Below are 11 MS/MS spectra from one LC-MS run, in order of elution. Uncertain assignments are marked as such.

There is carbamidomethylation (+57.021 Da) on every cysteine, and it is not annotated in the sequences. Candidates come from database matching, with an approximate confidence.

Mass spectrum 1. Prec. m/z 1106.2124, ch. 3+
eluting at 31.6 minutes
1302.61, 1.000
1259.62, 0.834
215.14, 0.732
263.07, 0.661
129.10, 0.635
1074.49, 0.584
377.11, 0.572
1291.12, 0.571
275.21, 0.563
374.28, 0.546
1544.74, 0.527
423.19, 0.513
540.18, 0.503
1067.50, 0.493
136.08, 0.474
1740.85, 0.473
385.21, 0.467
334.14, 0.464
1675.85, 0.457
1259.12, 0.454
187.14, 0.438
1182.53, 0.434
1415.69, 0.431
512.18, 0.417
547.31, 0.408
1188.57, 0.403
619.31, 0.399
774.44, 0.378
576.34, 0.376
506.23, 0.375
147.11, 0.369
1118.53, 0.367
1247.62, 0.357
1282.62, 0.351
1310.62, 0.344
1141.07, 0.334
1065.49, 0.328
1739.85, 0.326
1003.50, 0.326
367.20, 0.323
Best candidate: LTSTYAVANN[+0.9840]GGNTVITTNLKDNM[+15.9949]TESDVKK
Estimated confidence: favoured, 75%
Runners-up: LTSTYAVAN[+0.9840]NGGNTVITTNLKDNM[+15.9949]TESDVKK - outside chance, 10%
Fragment assignments (first sequence):
* 129.10 = y1-H2O
* 136.08 = imm(Y)
* 147.11 = y1
* 187.14 = a2
* 215.14 = b2
* 275.21 = y2
* 374.28 = y3
* 377.11 = int DNM[+15.9949]
* 385.21 = b4-H2O
* 423.19 = int STYA
* 576.34 = y5
* 619.31 = b6-H2O
* 1003.50 = y9-CH4SO
* 1067.50 = y9
* 1118.53 = y10-CH4SO
* 1141.07 = y21²⁺
* 1182.53 = y10
* 1259.12 = y24-CH4SO²⁺
* 1259.62 = y24-CH4SO²⁺+i
* 1282.62 = y24-NH3²⁺
* 1291.12 = y24²⁺
* 1310.62 = y11
* 1675.85 = y15-CH4SO
* 1739.85 = y15
* 1740.85 = y15+i

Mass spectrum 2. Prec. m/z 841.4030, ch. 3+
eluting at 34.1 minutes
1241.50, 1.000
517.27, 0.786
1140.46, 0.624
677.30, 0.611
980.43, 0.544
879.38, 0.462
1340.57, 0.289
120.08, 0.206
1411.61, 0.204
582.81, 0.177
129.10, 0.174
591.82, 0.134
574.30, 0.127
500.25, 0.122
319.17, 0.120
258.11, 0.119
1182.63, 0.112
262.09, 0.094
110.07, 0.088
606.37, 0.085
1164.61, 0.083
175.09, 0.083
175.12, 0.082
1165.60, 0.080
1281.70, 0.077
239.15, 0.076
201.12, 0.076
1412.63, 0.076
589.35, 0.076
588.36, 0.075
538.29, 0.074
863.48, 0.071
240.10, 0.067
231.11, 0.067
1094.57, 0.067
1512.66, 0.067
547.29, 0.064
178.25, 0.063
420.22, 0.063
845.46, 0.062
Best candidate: QKHLVEQFTAVTCTW[+15.9949]CPTGSR
Estimated confidence: probable, 90%
Fragment assignments:
* 110.07 = imm(H)
* 120.08 = b2-H2O²⁺
* 175.12 = y1
* 201.12 = int VT
* 239.15 = b2-H2O
* 240.10 = int EQ-H2O
* 258.11 = int EQ
* 262.09 = int TC
* 319.17 = y3
* 420.22 = y4
* 500.25 = y5-NH3
* 517.27 = y5
* 547.29 = b9-H2O²⁺
* 582.81 = b10-H2O²⁺
* 588.36 = b5-H2O
* 589.35 = b5-NH3
* 591.82 = b10²⁺
* 606.37 = b5
* 677.30 = y6
* 845.46 = b7-H2O
* 863.48 = b7
* 879.38 = y7
* 980.43 = y8
* 1094.57 = b9-NH3
* 1140.46 = y9
* 1164.61 = b10-H2O
* 1165.60 = b10-NH3
* 1182.63 = b10
* 1241.50 = y10
* 1281.70 = b11
* 1340.57 = y11
* 1411.61 = y12
* 1512.66 = y13

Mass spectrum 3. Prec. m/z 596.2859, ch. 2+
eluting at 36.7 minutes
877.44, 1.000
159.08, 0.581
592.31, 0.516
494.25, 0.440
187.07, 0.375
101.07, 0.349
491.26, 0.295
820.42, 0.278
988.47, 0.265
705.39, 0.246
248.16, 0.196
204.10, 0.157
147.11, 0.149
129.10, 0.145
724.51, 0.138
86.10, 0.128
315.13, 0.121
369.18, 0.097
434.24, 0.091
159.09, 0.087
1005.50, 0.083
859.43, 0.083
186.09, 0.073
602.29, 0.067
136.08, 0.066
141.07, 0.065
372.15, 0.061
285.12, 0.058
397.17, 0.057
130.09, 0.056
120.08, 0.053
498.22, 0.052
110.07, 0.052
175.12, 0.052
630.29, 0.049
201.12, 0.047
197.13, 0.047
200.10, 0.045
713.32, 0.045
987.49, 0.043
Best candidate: DAQGN[+0.9840]LTGWTK
Estimated confidence: secure, 99%
Fragment assignments:
* 86.10 = imm(L/I)
* 101.07 = imm(Q)
* 129.10 = y1-H2O
* 130.09 = y1-NH3
* 147.11 = y1
* 159.08 = a2
* 159.09 = imm(W)
* 186.09 = int QG
* 187.07 = b2
* 200.10 = int AQ
* 248.16 = y2
* 315.13 = b3
* 372.15 = b4
* 434.24 = y3
* 491.26 = y4
* 494.25 = y9-H2O²⁺
* 592.31 = y5
* 705.39 = y6
* 820.42 = y7
* 859.43 = y8-H2O
* 877.44 = y8
* 987.49 = y9-H2O
* 988.47 = y9-NH3
* 1005.50 = y9

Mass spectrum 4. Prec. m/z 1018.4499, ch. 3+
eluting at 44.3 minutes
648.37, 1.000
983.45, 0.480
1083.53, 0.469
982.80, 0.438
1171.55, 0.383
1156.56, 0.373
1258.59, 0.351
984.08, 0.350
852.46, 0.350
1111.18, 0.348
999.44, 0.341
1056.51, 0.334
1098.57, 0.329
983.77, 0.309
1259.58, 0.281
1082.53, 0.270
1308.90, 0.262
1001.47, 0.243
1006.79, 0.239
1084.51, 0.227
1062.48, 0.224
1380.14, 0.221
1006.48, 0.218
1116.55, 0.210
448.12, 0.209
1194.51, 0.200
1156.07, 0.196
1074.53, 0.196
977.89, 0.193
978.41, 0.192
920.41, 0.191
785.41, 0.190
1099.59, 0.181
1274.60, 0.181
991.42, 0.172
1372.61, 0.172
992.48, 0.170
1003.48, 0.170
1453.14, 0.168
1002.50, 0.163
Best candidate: W[+15.9949]NKPSCVLICEDDYSNGM[+15.9949]GFPQIYK
Estimated confidence: outside chance, 35%
Fragment assignments:
* 648.37 = y5
* 852.46 = y7
* 1001.47 = b8
* 1056.51 = y9
* 1194.51 = b20-H2O²⁺
* 1274.60 = b10
* 1372.61 = b23²⁺

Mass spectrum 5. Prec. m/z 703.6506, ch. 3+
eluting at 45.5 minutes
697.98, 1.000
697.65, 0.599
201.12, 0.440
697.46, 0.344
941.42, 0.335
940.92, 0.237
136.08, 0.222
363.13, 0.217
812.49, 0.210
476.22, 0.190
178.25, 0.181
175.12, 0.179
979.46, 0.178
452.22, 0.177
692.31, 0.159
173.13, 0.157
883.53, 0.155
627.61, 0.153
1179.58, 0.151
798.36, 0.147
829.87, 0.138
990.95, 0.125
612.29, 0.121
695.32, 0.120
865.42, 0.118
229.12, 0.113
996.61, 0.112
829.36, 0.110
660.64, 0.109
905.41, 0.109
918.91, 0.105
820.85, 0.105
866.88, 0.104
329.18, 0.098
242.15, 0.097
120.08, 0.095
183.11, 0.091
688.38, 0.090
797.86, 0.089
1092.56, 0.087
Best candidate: EVATNPNIFQVYQDYNR and a calcium ion in place of two protons (+37.947 Da), position not fixed by the fragments
Estimated confidence: outside chance, 25%
Fragment assignments:
* 120.08 = imm(F)
* 136.08 = imm(Y)
* 175.12 = y1
* 201.12 = a2
* 229.12 = b2
* 452.22 = y3
* 612.29 = b6
* 627.61 = y15³⁺
* 660.64 = y16³⁺
* 692.31 = y10²⁺
* 697.65 = precursor-H2O³⁺
* 697.98 = precursor-NH3³⁺
* 797.86 = y12²⁺
* 905.41 = y14²⁺
* 940.92 = y15²⁺
* 941.42 = y15²⁺+i

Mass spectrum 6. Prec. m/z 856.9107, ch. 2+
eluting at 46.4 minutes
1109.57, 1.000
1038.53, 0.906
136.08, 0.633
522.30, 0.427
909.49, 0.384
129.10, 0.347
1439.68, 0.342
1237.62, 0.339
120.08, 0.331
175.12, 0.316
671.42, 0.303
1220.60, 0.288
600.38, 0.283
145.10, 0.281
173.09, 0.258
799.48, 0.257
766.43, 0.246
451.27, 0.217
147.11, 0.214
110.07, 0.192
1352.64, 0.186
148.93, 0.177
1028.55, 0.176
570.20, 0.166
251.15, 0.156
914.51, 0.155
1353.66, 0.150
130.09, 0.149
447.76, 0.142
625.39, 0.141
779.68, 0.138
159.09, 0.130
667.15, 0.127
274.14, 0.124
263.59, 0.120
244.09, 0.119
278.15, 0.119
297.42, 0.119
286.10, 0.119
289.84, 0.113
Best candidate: TATSDQAEE[+14.0157]MLAYIR
Estimated confidence: probable, 90%
Fragment assignments:
* 136.08 = imm(Y)
* 145.10 = a2
* 173.09 = b2
* 175.12 = y1
* 244.09 = int DQ
* 274.14 = b3
* 451.27 = y3
* 522.30 = y4
* 766.43 = y6
* 909.49 = y7
* 1038.53 = y8
* 1109.57 = y9
* 1220.60 = y10-NH3
* 1237.62 = y10
* 1439.68 = y12

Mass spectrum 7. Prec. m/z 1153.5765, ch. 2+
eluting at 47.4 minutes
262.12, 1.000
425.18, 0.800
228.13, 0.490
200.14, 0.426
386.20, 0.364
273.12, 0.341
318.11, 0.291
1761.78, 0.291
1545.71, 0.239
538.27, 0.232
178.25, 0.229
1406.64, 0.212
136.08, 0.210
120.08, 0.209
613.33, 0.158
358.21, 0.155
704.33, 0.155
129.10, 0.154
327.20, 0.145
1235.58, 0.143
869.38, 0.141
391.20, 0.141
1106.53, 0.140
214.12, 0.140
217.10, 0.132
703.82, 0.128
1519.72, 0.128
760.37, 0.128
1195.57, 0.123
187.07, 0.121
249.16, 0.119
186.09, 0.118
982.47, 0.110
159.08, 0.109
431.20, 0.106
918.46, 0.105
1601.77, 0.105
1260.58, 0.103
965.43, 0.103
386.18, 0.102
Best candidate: FNYIYNKYEGNIVNISANIG
Estimated confidence: probable, 90%
Fragment assignments:
* 120.08 = imm(F)
* 136.08 = imm(Y)
* 262.12 = b2
* 273.12 = int SAN
* 327.20 = int NIV
* 386.20 = int NISA
* 391.20 = int NYI
* 425.18 = b3
* 538.27 = b4
* 703.82 = b11²⁺
* 704.33 = b11²⁺+i
* 760.37 = b12²⁺
* 1106.53 = b8
* 1235.58 = b9
* 1406.64 = b11
* 1519.72 = b12
* 1601.77 = b13-NH3

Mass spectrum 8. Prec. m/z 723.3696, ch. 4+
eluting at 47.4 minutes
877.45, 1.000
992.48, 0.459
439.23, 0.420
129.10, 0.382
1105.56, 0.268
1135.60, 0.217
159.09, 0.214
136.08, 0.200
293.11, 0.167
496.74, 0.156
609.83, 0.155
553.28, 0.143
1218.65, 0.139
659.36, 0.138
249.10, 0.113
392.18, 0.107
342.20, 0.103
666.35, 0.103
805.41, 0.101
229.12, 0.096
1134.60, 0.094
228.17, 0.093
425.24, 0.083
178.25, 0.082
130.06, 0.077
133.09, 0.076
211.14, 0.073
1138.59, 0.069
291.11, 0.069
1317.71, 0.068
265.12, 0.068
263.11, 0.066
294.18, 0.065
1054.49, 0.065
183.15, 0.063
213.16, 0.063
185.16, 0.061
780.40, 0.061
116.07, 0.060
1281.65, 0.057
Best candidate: VKPLVDENGWE[+14.0157]YEVLLDPNSEFKR
Estimated confidence: outside chance, 30%
Runners-up: VKPLVDE[+14.0157]NGWEYEVLLDPNSEFKR - outside chance, 5%
Fragment assignments (first sequence):
* 136.08 = imm(Y)
* 159.09 = imm(W)
* 185.16 = int LV-CO
* 211.14 = b2-NH3
* 213.16 = int LV
* 228.17 = b2
* 229.12 = int EV
* 265.12 = int YE-CO
* 293.11 = int YE
* 342.20 = int EVL
* 392.18 = int YEV
* 425.24 = int PLVD
* 439.23 = y7²⁺
* 496.74 = y8²⁺
* 553.28 = y9²⁺
* 609.83 = y10²⁺
* 659.36 = y11²⁺
* 666.35 = y5
* 780.40 = y6
* 805.41 = y13²⁺
* 877.45 = y7
* 992.48 = y8
* 1105.56 = y9
* 1138.59 = b10
* 1218.65 = y10
* 1281.65 = b11
* 1317.71 = y11

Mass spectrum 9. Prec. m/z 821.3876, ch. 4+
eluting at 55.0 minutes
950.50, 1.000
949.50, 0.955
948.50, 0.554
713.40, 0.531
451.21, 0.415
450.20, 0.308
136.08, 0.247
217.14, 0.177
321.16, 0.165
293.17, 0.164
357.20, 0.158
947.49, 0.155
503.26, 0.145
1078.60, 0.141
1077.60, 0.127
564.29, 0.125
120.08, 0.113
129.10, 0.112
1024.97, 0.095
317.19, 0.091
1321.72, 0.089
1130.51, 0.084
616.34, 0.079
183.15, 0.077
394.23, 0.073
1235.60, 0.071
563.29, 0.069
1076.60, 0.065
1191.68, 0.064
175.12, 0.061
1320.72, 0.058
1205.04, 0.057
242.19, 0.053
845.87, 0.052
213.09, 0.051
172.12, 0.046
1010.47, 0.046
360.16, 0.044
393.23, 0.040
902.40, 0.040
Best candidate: MIN[+0.9840]GIGLFCHEFSHTMGLPDFYPIADAAR picked at isotope +1
Estimated confidence: probable, 90%
Fragment assignments:
* 120.08 = imm(F)
* 136.08 = imm(Y)
* 175.12 = y1
* 217.14 = a2
* 317.19 = y3
* 357.20 = y7²⁺
* 360.16 = b3
* 503.26 = y5
* 616.34 = y6
* 713.40 = y7
* 1235.60 = y11

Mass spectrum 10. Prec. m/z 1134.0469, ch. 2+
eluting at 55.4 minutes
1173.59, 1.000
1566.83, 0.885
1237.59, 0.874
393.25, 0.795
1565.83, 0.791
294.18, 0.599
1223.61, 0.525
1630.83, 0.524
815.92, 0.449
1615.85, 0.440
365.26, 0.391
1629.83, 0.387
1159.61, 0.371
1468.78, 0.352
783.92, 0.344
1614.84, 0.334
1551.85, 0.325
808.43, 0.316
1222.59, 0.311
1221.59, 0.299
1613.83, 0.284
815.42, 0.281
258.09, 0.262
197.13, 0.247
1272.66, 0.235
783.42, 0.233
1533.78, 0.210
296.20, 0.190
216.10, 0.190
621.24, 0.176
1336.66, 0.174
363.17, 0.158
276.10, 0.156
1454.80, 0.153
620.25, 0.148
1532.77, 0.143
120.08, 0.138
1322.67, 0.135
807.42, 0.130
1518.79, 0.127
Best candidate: GSMFNTPPVEPIYTAMENLR
Estimated confidence: uncertain, 40%
Fragment assignments:
* 120.08 = imm(F)
* 258.09 = b3-H2O
* 276.10 = b3
* 620.25 = b6-H2O
* 621.24 = b6-NH3
* 815.42 = y14²⁺
* 815.92 = y14²⁺+i
* 1336.66 = y11
* 1532.77 = y13
* 1533.78 = y13+i
* 1629.83 = y14
* 1630.83 = y14+i

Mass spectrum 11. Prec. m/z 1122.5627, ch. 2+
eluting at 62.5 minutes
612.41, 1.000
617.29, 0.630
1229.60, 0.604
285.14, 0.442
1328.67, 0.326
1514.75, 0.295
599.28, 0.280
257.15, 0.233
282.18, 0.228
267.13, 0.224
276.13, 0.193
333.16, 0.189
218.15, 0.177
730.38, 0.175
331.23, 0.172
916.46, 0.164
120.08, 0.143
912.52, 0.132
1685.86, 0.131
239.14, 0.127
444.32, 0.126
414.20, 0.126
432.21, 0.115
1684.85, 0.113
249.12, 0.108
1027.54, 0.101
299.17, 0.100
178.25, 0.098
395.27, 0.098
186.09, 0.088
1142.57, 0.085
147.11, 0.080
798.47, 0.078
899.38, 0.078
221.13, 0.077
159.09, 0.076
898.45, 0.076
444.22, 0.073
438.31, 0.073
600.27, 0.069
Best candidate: [+42.0106]-ELFQGLWVSDDNGEPALLAK
Estimated confidence: favoured, 80%
Fragment assignments:
* 120.08 = imm(F)
* 147.11 = y1
* 159.09 = imm(W)
* 186.09 = int QG
* 218.15 = y2
* 257.15 = a2
* 267.13 = b2-H2O
* 276.13 = int FQ
* 282.18 = int PAL
* 285.14 = b2
* 299.17 = int QGL
* 331.23 = y3
* 333.16 = int FQG
* 395.27 = int PALL
* 414.20 = b3-H2O
* 432.21 = b3
* 444.32 = y4
* 599.28 = b5-H2O
* 612.41 = y6
* 617.29 = b5
* 730.38 = b6
* 798.47 = y8
* 898.45 = b7-H2O
* 912.52 = y9
* 916.46 = b7
* 1027.54 = y10
* 1142.57 = y11
* 1229.60 = y12
* 1328.67 = y13
* 1514.75 = y14
* 1684.85 = y16
* 1685.86 = y16+i

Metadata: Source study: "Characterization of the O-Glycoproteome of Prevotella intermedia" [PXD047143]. The sample comes from Prevotella intermedia ATCC 25611 = DSM 20706. Experimental condition: strain: ATCC 25611. Digest: trypsin. Measured on Orbitrap Fusion Lumos.